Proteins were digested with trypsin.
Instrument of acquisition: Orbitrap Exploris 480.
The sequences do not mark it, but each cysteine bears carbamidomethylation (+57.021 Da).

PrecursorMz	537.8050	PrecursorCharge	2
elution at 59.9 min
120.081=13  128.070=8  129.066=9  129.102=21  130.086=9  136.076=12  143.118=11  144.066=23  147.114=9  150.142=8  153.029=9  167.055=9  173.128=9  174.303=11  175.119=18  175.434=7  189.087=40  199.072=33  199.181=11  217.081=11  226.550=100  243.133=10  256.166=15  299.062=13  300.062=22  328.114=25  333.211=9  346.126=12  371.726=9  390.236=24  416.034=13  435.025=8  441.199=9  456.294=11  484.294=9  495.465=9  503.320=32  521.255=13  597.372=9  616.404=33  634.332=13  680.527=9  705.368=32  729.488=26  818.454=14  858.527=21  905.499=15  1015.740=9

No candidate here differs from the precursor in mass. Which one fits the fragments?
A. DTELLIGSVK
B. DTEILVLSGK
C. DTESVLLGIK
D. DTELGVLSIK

A
b and y ions matched to peaks: 9 for A, 7 for B, 5 for C and 6 for D.

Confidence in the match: 0.99
Annotated peaks: 129.10: y1-H2O; 130.09: y1-NH3; 147.11: y1; 189.09: a2; 199.07: b2-H2O; 217.08: b2; 328.11: b3-H2O; 333.21: y3; 346.13: b3; 390.24: y4; 441.20: b4-H2O; 503.32: y5; 616.40: y6; 729.49: y7; 858.53: y8